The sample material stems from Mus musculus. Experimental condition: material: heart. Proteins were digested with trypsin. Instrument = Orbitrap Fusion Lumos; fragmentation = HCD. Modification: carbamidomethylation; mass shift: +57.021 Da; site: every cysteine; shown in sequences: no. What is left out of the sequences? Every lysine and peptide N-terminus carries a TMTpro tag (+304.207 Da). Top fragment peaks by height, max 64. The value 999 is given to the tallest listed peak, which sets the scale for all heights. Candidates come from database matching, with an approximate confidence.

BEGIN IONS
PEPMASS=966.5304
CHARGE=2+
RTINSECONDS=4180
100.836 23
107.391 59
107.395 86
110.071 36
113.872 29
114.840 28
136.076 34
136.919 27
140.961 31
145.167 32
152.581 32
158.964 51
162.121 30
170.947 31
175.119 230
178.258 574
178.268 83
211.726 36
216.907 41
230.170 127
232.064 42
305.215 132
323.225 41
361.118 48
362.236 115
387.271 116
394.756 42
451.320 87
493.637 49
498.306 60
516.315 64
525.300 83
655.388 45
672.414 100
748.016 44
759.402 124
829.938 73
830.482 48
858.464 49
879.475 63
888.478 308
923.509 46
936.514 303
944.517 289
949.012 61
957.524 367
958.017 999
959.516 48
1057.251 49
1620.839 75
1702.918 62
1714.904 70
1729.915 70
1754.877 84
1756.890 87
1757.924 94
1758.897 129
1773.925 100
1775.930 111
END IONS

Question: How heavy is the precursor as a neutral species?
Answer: It comes to 1931.046 Da, via (m/z − 1.00728) × 2.

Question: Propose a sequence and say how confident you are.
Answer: GYSFVTTAEREIVR, 99%

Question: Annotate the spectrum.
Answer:
- Y immonium, 136.08
- y1, 175.12
- whole tag, 305.22
- b1, 362.24
- y3, 387.27
- y4-H2O, 498.31
- y4, 516.32
- b2, 525.30
- y5-NH3, 655.39
- y5, 672.41
- b4, 759.40
- b12++, 829.94
- b5, 858.46
- b13++, 879.48
- precursor-H2O++, 957.52
- precursor-NH3++, 958.02
- b6, 959.52
- b13, 1757.92

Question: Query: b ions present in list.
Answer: b1, b2, b4, b5, b6, b12 and b13.

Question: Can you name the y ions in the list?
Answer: y1, y3, y4 and y5.